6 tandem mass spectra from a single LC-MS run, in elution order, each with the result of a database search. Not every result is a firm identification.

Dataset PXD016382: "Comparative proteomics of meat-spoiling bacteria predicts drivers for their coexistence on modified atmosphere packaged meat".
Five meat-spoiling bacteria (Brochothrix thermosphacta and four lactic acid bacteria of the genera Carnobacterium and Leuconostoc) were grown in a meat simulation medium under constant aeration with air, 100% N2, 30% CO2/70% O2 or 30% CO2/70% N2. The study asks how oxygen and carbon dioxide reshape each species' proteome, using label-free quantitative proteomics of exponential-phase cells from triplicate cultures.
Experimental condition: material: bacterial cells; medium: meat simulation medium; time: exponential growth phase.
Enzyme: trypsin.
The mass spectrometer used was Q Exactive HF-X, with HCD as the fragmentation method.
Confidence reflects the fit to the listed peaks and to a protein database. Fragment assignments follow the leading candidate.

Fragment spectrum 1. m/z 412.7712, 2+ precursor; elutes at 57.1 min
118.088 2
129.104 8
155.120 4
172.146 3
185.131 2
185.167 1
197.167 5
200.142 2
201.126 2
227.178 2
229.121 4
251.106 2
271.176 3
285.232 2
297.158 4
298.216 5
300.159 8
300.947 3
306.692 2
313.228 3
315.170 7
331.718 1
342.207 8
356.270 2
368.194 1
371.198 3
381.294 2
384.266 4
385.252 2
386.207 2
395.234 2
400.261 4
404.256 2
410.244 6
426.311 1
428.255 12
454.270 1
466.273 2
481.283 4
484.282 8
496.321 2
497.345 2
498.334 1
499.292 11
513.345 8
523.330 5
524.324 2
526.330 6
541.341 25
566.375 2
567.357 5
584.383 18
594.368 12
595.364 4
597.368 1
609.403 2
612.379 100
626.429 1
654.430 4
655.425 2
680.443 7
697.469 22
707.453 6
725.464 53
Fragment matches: no assignments
Possible sequences: no confident match

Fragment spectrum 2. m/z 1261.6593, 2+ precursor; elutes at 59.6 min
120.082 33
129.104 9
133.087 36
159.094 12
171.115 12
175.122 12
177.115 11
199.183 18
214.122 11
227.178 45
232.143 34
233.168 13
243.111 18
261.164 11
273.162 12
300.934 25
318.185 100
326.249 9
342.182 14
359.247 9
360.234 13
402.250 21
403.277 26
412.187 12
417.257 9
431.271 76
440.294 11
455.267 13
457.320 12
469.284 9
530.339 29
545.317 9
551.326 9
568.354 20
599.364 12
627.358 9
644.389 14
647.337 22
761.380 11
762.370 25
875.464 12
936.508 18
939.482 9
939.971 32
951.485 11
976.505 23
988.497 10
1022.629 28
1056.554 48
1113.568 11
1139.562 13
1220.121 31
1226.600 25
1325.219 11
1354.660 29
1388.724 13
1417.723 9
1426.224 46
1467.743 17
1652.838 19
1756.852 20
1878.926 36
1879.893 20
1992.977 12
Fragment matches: 175.122 y1+ +R, 232.143 y2+ +G, 402.250 y4+ +GI, 647.337 y6+ +NM, 762.370 y7+ +N[Deamidated], 875.464 y8+ +I, 976.505 y9+ +T, 1139.562 y10+ +Y, 1226.600 y11+ +S, 1354.660 y12+ +Q, 1467.743 y13+ +I, 1652.838 y15+ +GQ, 1878.926 y17+ +PE, 939.971 y17++, 1992.977 y18+ +N, 171.115 b2+ +AV, 318.185 b3+ +F, 431.271 b4+ +I, 530.339 b5+ +V, 644.389 b6+ +N, 627.358 b6-NH3+, 403.277 a4+, 214.122 int. VN, 233.168 int. FI-CO, 261.164 int. FI, 360.234 int. VFI, 412.187 int. PEGQ, 120.082 immonium F
Possible sequences:
* AVFIVNPEGQIQSYTIN[Deamidated]NMGIGR: very likely
Species: Leuconostoc gelidum

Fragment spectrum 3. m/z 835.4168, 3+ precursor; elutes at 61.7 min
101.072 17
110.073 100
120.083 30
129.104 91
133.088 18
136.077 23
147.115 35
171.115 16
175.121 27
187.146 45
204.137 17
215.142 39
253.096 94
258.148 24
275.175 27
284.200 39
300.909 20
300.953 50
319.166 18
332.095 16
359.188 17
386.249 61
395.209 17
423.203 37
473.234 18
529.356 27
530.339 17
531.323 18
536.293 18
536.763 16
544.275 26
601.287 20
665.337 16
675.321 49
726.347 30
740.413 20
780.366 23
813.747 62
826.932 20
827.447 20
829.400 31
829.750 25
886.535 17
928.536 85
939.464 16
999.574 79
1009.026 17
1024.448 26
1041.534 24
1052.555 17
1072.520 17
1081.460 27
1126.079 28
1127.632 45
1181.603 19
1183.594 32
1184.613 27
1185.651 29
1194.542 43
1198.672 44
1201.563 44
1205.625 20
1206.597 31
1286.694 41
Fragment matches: 147.115 y1+ +K, 275.175 y2+ +Q, 939.464 y7+, 1052.555 y8+ +L, 1181.603 y9+ +E, 740.413 y12++ +GIK, 1126.079 y19++, 1183.594 y20++ +D, 253.096 b2+ +HD, 423.203 b4+ +GI, 536.293 b5+ +L, 665.337 b6+ +E, 780.366 b7+ +D, 1024.448 b9+ +ED, 1081.460 b10+ +G, 1194.542 b11+ +I, 726.347 b13++ +KE, 129.104 y1-H2O+, 258.148 y2-NH3+, 395.209 a4+, 813.747 prec-CH4SO+++, 829.400 prec-NH3+++, 284.200 int. GIL, 101.072 immonium Q, 110.073 immonium H, 120.083 immonium F
Possible sequences:
* HDGILEDEDGIKELFM[Oxidation]ELQQK at M+1: near certain
Species: Leuconostoc gelidum

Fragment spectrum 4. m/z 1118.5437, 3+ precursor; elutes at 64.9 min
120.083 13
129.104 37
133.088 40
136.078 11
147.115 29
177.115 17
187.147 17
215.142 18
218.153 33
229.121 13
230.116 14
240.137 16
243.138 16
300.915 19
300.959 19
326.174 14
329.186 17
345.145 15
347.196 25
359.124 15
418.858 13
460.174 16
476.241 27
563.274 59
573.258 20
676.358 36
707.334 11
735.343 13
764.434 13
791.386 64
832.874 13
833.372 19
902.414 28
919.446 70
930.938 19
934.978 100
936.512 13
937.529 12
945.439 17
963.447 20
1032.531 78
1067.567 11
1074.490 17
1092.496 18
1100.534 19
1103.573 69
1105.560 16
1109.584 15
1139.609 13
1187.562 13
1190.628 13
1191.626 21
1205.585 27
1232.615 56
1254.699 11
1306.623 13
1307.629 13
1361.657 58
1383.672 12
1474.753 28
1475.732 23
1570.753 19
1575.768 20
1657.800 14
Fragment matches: 147.115 y1+ +K, 218.153 y2+ +A, 347.196 y3+ +E, 476.241 y4+ +E, 563.274 y5+ +S, 676.358 y6+ +L, 791.386 y7+ +D, 919.446 y8+ +Q, 1032.531 y9+ +L, 1103.573 y10+ +A, 1232.615 y11+ +E, 1361.657 y12+ +E, 1474.753 y13+ +L, 735.343 b6+, 963.447 b8+ +DI, 1092.496 b9+ +E, 1205.585 b10+ +L, 1306.623 b11+ +T, 832.874 b14++ +QDD, 129.104 y1-H2O+, 329.186 y3-H2O+, 902.414 y8-NH3+, 240.137 b2-H2O+, 945.439 b8-H2O+, 1074.490 b9-H2O+, 1187.562 b10-H2O+, 930.938 b16-H2O++, 187.147 int. LT-CO, 215.142 int. LT, 229.121 int. DI, 230.116 int. TQ, 243.138 int. IE, 345.145 int. TQD, 359.124 int. NED, 460.174 int. TQDD, 120.083 immonium F, 833.372 b14++ 13C, 1307.629 b11+ 13C
Possible sequences:
* EKFSNEDIELTQDDLTLEEALQDLSEEAK at M+1: likely
* EKFSNEDIELTQDDLTLEEALQN[Deamidated]LSEEAK at M+1: long shot

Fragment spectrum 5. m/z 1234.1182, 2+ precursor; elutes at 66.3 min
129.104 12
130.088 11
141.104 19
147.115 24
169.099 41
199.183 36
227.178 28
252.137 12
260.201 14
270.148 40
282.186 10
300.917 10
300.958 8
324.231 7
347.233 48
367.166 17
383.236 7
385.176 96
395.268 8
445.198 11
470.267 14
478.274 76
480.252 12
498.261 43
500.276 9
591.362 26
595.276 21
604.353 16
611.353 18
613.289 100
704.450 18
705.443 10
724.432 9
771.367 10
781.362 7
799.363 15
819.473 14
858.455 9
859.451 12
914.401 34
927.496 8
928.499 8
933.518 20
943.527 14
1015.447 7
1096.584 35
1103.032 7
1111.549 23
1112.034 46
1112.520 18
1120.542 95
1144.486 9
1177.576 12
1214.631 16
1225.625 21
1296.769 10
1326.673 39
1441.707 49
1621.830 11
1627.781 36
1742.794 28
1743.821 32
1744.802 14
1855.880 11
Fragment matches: 147.115 y1+ +K, 260.201 y2+ +I, 347.233 y3+ +S, 478.274 y4+ +M, 591.362 y5+ +I, 704.450 y6+ +L, 819.473 y7+ +D, 933.518 y8+ +N, 1096.584 y9+ +Y, 1225.625 y10+ +E, 1326.673 y11+ +T, 1441.707 y12+ +D, 1627.781 y13+ +W, 1742.794 y14+ +D, 1855.880 y15+ +L, 1120.542 y19++, 227.178 b2+ +IL, 324.231 b3+ +P, 395.268 b4+ +A, 611.353 b6+ +TD, 724.432 b7+ +L, 129.104 y1-H2O+, 130.088 y1-NH3+, 1112.034 y19-NH3++, 1744.802 b15-H2O+, 199.183 a2+, 141.104 int. PA-CO, 169.099 int. PA, 252.137 int. PAT-H2O, 270.148 int. PAT, 282.186 int. LPA, 383.236 int. LPAT, 385.176 int. PATD, 445.198 int. TDLD, 498.261 int. PATDL, 613.289 int. PATDLD
Possible sequences:
* ILPATDLDWDTEYNDLIMSIK at M+1: near certain
Species: Leuconostoc gelidum

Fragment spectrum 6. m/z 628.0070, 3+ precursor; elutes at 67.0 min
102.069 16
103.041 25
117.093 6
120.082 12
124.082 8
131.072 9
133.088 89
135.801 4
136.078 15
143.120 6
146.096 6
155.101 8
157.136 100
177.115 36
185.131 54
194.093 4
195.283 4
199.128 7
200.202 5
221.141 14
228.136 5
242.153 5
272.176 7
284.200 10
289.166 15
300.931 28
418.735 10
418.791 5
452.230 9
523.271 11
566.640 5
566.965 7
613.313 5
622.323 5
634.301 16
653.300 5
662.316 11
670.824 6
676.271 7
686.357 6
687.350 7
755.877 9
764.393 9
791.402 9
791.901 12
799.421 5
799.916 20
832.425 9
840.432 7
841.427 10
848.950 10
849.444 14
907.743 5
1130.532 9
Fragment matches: 289.166 y3+ +GGR, 452.230 y4+ +Y, 523.271 y5+ +A, 676.271 y6+ +E[Cation:Al], 1130.532 y10+, 764.393 y14++, 799.916 y15++ +A, 849.444 y16++ +V, 185.131 b2+ +AI, 284.200 b3+ +V, 613.313 y11-H2O++, 670.824 y12-NH3++, 755.877 y14-NH3++, 791.402 y15-NH3++, 840.432 y16-H2O++, 157.136 a2+, 228.136 int. LN, 242.153 int. AGL, 136.078 immonium Y, 791.901 y15-NH3++ 13C
Possible sequences:
* AIVAGLNLPMLIEAYGGR + an aluminium ion in place of three protons (+23.958 Da) (site open): toss-up